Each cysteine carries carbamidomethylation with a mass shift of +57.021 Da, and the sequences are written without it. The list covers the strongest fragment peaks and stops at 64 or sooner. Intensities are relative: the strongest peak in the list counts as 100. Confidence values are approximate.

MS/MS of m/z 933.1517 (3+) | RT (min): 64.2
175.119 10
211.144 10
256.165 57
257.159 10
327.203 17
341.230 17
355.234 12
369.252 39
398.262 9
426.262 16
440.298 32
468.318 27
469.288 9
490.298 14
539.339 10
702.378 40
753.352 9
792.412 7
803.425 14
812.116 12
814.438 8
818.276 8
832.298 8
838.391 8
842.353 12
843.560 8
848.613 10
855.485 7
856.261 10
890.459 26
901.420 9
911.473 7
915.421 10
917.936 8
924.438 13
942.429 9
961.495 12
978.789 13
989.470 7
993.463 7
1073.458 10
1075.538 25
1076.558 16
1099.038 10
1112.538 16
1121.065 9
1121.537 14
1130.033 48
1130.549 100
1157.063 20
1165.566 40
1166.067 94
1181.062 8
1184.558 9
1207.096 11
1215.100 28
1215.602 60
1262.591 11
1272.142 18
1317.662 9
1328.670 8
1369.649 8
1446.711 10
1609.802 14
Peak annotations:
175.119 → y1 +R
490.298 → y4 +TTL
702.378 → y6 +PD
803.425 → y7 +T
890.459 → y8 +S
961.495 → y9 +A
1075.538 → y10 +N
1317.662 → y12 +EI
1446.711 → y13 +E
1165.566 → y21++
1215.100 → y22++ +V
256.165 → b3 +AAL
369.252 → b4 +L
468.318 → b5 +V
1121.537 → y20-NH3++
1157.063 → y21-NH3++
1166.067 → y21++ isotope
1215.602 → y22++ isotope
Assignment: AALLVAPQSLSHYEEINASTPDTTLR
Confidence: 99%
Monoisotopic mass: 2796.4294 Da
Intensity explained: 46%
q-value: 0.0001
Source protein: Kinesin heavy chain, putative (TGME49_273560, A0A125YU28)
Protein's organism: Toxoplasma gondii

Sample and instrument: The origin of the sample is Toxoplasma gondii ME49. Sample details: extract: streptavidin enrichment of biotinylated proteins, in-gel tryptic digest. Peptides were generated by digestion with trypsin.